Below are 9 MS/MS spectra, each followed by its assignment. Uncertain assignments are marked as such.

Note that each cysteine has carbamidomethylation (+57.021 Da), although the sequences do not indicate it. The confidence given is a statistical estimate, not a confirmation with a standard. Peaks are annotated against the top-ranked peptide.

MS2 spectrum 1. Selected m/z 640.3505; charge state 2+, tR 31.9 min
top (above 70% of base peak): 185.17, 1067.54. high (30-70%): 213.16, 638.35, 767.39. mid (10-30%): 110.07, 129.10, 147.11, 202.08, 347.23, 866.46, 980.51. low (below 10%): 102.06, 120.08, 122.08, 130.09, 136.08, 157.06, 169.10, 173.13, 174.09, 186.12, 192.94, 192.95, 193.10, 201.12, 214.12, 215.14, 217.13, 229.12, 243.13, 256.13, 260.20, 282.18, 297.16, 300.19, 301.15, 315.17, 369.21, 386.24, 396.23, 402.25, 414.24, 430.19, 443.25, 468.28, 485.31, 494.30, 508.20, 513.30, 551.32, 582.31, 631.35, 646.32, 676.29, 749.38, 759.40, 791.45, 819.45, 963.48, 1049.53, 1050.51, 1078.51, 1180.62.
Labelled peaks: imm E = 102.06, imm F = 120.08, y(1)-H2O = 129.10, y(1)-NH3 = 130.09, y(1) = 147.11, internal LS-CO = 173.13, internal SN-CO = 174.09, a(2) = 185.17, internal NV-CO = 186.12, internal LS = 201.12, internal SN = 202.08, b(2) = 213.16, internal NV = 214.12, internal VE = 229.12, y(2) = 260.20, b(3)-H2O = 282.18, internal LSN-H2O = 297.16, b(3) = 300.19, internal SNV = 301.15, internal LSN = 315.17, y(3) = 347.23, a(4) = 386.24, b(4)-H2O = 396.23, b(4) = 414.24, internal SNVE = 430.19, a(5) = 485.31, y(4) = 494.30, b(5) = 513.30, y(5) = 551.32, y(11)-NH3++ = 582.31, precursor-H2O++ = 631.35, y(6) = 638.35, y(7)-H2O = 749.38, y(7) = 767.39, y(8) = 866.46, y(9)-NH3 = 963.48, y(9) = 980.51, y(10)-H2O = 1049.53, y(10)-NH3 = 1050.51, y(10) = 1067.54, y(11) = 1180.62
Candidate peptides: {"VLSNVESGFSLK": 0.99}
Share of listed intensity explained: 86%
Backbone bonds with an ion: 11 of 11
Measured neutral mass: 1278.686 Da

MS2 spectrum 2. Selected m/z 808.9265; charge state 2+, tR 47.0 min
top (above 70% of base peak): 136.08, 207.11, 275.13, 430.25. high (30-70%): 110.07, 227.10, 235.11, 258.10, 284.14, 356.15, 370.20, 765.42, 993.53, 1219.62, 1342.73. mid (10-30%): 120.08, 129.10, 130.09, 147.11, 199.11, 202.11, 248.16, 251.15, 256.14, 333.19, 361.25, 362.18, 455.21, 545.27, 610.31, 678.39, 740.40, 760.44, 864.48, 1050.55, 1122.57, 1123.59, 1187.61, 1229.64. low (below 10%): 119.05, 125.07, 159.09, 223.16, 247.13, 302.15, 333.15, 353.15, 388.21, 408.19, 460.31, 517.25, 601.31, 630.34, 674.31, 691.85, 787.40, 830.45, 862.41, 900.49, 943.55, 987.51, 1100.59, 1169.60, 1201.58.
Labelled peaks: imm H = 110.07, y(1)-H2O = 129.10, y(1)-NH3 = 130.09, y(1) = 147.11, imm W = 159.09, a(2) = 247.13, b(2) = 275.13, y(2) = 333.19, b(3)-H2O = 370.20, b(3) = 388.21, y(3) = 430.25, internal LEDP = 455.21, b(4) = 517.25, y(4) = 545.27, b(5) = 630.34, y(5) = 674.31, y(12)++ = 740.40, y(6) = 787.40, b(7) = 830.45, y(7) = 900.49, y(8) = 987.51, y(9) = 1100.59, b(10)-H2O = 1169.60, b(10) = 1187.61, y(10) = 1229.64, y(11) = 1342.73
Candidate peptides: {"HHLELSLLEDPWK": 0.99}
Share of listed intensity explained: 36%
Backbone bonds with an ion: 12 of 12
Measured neutral mass: 1615.838 Da

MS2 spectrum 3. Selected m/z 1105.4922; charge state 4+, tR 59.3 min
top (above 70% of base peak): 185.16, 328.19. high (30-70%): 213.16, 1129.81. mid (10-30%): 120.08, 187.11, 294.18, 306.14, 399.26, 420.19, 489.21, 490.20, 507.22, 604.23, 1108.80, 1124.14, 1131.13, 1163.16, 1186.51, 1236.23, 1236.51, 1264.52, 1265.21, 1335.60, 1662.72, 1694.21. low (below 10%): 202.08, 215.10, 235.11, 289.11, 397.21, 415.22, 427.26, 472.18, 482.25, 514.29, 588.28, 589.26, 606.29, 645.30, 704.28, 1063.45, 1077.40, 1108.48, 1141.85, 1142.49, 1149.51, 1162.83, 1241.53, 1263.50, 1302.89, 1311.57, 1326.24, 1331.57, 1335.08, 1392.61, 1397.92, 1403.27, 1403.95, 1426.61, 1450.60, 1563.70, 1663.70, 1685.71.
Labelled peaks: imm F = 120.08, a(2) = 185.16, internal VS = 187.11, internal SN = 202.08, b(2) = 213.16, internal DV = 215.10, internal SF = 235.11, internal SNS = 289.11, y(2) = 294.18, internal SFA = 306.14, b(3) = 328.19, a(4) = 399.26, internal LDVS = 415.22, internal NSFA = 420.19, b(4) = 427.26, y(4) = 482.25, b(5) = 514.29, internal PFDED = 604.23, y(5) = 645.30, y(27)+++ = 1129.81, y(28)+++ = 1162.83, y(28)+++ 13C = 1163.16, y(29)+++ = 1186.51, y(10) = 1311.57, y(33)+++ = 1331.57, y(21)++ = 1335.08, y(22)++ = 1392.61, y(11) = 1426.61, y(27)-NH3++ = 1685.71, y(27)++ = 1694.21
Candidate peptides: {"VLDVSNSFAVPFDEDDKDDSVWFLDHDYLENM[Oxidation]YGMFK": 0.90}
Share of listed intensity explained: 64%
Backbone bonds with an ion: 14 of 36
Measured neutral mass: 4417.940 Da

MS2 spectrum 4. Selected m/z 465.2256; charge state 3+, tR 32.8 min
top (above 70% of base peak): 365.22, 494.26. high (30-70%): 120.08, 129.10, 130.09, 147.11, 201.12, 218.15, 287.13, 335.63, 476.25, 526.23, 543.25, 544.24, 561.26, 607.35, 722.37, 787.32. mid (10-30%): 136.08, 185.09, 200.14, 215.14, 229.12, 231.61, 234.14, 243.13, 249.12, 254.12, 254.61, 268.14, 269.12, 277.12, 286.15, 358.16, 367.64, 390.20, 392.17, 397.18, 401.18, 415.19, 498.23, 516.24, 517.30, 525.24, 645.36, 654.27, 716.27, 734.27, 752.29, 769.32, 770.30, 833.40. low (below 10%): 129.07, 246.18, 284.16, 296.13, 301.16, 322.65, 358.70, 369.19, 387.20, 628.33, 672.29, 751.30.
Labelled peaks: imm F = 120.08, y(1)-H2O = 129.10, y(1)-NH3 = 130.09, y(1) = 147.11, y(2)-H2O = 200.14, y(2)-NH3 = 201.12, internal LE-CO = 215.14, y(2) = 218.15, internal DL = 229.12, internal LE = 243.13, internal EF-CO = 249.12, b(2)-H2O = 268.14, b(2)-NH3 = 269.12, internal EF = 277.12, b(2) = 286.15, internal Q[Deamidated]DL = 358.16, y(3) = 365.22, a(3) = 387.20, internal LEF = 390.20, b(3)-H2O = 397.18, b(3) = 415.19, y(4)-H2O = 476.25, y(4) = 494.26, b(4)-H2O = 525.24, b(4)-NH3 = 526.23, b(4) = 543.25, y(5) = 607.35, b(5) = 672.29, y(6) = 722.37, b(6)-H2O = 769.32, b(6) = 787.32, y(7)-H2O = 833.40
Candidate peptides: {"EREQQ[Deamidated]DLEFAK": 0.55, "EREQ[Deamidated]QDLEFAK": 0.45}
The site of the modification is ambiguous.
Measured neutral mass: 1392.655 Da

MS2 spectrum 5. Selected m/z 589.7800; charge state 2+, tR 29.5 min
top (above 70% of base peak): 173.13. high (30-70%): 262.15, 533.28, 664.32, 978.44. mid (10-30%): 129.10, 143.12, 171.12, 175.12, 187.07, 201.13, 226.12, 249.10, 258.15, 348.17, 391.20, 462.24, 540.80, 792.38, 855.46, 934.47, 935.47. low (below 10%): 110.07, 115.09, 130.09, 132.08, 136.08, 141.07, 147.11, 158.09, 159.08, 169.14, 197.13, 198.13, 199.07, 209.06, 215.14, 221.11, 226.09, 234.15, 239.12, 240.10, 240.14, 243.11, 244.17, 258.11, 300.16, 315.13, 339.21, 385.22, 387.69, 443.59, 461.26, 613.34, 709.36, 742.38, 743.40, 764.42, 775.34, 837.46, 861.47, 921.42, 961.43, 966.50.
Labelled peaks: internal LG-CO = 143.12, y(1)-NH3 = 158.09, internal GE-CO = 159.08, internal LG = 171.12, a(2) = 173.13, y(1) = 175.12, internal GE = 187.07, b(2) = 201.13, internal EQ-H2O = 240.10, b(3)-H2O = 240.14, internal EQ = 258.11, b(3) = 258.15, y(2) = 262.15, internal LGE = 300.16, internal GEQ = 315.13, y(7)-H2O++ = 387.69, y(3) = 391.20, y(4) = 462.24, y(5) = 533.28, y(6) = 664.32, y(7) = 792.38, y(8) = 921.42, y(9) = 978.44
Candidate peptides: {"SLGEQMAAESR": 0.99}
Share of listed intensity explained: 62%
Backbone bonds with an ion: 9 of 10
Measured neutral mass: 1177.545 Da

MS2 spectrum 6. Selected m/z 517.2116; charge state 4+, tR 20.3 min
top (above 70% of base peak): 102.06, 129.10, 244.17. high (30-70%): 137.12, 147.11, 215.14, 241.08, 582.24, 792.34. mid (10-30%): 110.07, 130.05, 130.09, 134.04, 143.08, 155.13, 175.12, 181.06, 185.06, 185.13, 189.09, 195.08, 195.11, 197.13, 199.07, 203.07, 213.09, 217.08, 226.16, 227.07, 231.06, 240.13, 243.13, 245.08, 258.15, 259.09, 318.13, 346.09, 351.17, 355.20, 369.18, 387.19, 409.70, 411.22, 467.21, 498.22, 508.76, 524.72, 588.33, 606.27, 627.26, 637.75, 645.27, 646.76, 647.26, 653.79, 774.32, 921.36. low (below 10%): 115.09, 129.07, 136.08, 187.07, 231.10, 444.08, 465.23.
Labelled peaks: imm E = 102.06, y(1)-H2O = 129.10, y(1)-NH3 = 130.09, y(1) = 147.11, y(2)-H2O = 226.16, b(2)-H2O = 240.13, y(2) = 244.17, b(2) = 258.15, internal DDD = 346.09, y(3)-H2O = 355.20, b(3)-H2O = 369.18, b(3) = 387.19, y(7)++ = 409.70, y(8)++ = 467.21, b(4)-H2O = 498.22, y(9)++ = 524.72, y(10)++ = 582.24, y(5) = 588.33, b(5)-H2O = 627.26, y(11)-H2O++ = 637.75, b(5) = 645.27, y(11)++ = 646.76, y(11)++ 13C = 647.26, b(6) = 774.32
Candidate peptides: {"KEEEEEEDDDDDSKEPK": 0.98}
Share of listed intensity explained: 49%
Backbone bonds with an ion: 11 of 16
Measured neutral mass: 2064.817 Da

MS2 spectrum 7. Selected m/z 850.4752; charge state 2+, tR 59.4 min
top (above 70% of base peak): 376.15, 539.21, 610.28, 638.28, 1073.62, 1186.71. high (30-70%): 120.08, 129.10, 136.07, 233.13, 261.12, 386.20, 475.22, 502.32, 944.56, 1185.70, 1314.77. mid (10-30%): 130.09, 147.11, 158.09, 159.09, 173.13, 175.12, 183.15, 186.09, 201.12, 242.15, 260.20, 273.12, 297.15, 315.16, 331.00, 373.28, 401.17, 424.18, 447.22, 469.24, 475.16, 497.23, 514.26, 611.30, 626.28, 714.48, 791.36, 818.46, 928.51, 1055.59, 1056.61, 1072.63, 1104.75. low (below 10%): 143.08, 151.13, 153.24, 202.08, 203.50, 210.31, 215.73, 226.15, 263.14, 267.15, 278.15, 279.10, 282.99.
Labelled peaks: y(1)-H2O = 129.10, y(1)-NH3 = 130.09, y(1) = 147.11, a(2) = 173.13, b(2) = 201.12, y(2) = 260.20, internal SNA = 273.12, b(3)-H2O = 297.15, b(3) = 315.16, y(3) = 373.28, b(4) = 386.20, b(5)-H2O = 497.23, y(4) = 502.32, b(6)-NH3 = 611.30, y(6) = 714.48, y(8) = 944.56, y(9)-NH3 = 1055.59, y(9) = 1072.63, y(10) = 1185.70, y(11) = 1314.77
Candidate peptides: {"ISNAQ[Deamidated]LQTELVEILK": 0.85, "ISNAQLQ[Deamidated]TELVEILK": 0.10}
The site of the modification is ambiguous.
Share of listed intensity explained: 31%
Backbone bonds with an ion: 11 of 14
Measured neutral mass: 1698.936 Da

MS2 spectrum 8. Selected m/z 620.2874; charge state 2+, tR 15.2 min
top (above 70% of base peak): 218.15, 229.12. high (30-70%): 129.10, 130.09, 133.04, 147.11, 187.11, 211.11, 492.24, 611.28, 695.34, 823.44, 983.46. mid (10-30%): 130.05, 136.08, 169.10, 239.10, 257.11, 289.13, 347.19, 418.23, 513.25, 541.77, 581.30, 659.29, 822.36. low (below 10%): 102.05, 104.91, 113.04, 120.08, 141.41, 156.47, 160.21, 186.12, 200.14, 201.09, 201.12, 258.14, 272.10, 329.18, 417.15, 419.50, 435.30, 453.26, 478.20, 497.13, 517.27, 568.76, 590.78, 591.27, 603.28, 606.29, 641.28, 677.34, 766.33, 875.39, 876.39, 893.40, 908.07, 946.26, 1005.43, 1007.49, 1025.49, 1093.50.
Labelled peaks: imm E = 102.05, y(1)-H2O = 129.10, a(1) = 130.05, y(1)-NH3 = 130.09, imm C(cam) = 133.04, imm Y = 136.08, y(1) = 147.11, y(2)-H2O = 200.14, internal AE = 201.09, y(2)-NH3 = 201.12, y(2) = 218.15, a(2) = 229.12, b(2)-H2O = 239.10, b(2) = 257.11, internal CK = 289.13, y(3)-H2O = 329.18, y(3) = 347.19, b(3) = 417.15, y(4) = 418.23, y(8)++ = 492.24, y(9)++ = 541.77, y(5) = 581.30, precursor-H2O++ = 611.28, b(5)-H2O = 641.28, b(5) = 659.29, y(6) = 695.34, y(7) = 823.44, b(7)-H2O = 875.39, b(7)-H2O 13C = 876.39, y(8) = 983.46
Candidate peptides: {"[Acetyl]-DVCKNYAEAK": 0.99}
Share of listed intensity explained: 75%
Backbone bonds with an ion: 9 of 9
Measured neutral mass: 1238.560 Da

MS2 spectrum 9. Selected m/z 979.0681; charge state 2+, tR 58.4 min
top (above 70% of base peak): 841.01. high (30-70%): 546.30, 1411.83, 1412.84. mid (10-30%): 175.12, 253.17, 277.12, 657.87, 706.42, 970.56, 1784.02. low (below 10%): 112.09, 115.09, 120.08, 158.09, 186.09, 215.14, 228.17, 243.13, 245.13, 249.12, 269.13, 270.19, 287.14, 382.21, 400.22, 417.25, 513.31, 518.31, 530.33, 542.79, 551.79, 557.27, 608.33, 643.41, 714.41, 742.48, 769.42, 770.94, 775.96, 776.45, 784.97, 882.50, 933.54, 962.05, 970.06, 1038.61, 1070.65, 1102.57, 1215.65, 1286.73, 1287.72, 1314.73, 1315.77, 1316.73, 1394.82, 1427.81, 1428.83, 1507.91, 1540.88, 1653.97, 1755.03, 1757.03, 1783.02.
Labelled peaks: imm R-NH3 = 112.09, imm F = 120.08, y(1)-NH3 = 158.09, y(1) = 175.12, internal EI-CO = 215.14, internal EI = 243.13, internal PF = 245.13, a(2) = 249.12, internal IR = 270.19, b(2) = 277.12, y(2)-NH3 = 287.14, y(3)-NH3 = 400.22, y(3) = 417.25, y(4)-NH3 = 513.31, a(4) = 518.31, y(4) = 530.33, b(9)-H2O++ = 542.79, b(4) = 546.30, b(9)++ = 551.79, internal PPFSQ = 557.27, b(10)++ = 608.33, y(5) = 643.41, b(11)++ = 657.87, y(12)++ = 706.42, b(12)++ = 714.41, y(6) = 742.48, b(13)++ = 770.94, y(13)-NH3++ = 775.96, y(14)++ = 841.01, precursor-H2O++ = 970.06, precursor-NH3++ = 970.56, y(9) = 1070.65, b(9) = 1102.57, b(10) = 1215.65, a(11) = 1286.73, a(11) 13C = 1287.72, b(11) = 1314.73, y(12)-NH3 = 1394.82, y(12) = 1411.83, y(12) 13C = 1412.84, b(12) = 1427.81, b(13) = 1540.88, b(14) = 1653.97, a(15) = 1755.03, b(15) = 1783.02, b(15) 13C = 1784.02
Candidate peptides: {"FEIRPPFSQLVLLLER": 0.99}
Share of listed intensity explained: 88%
Backbone bonds with an ion: 10 of 15
Measured neutral mass: 1956.122 Da

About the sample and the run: The specimen is from Homo sapiens. Digestion: trypsin. MS2 fragmentation method: HCD.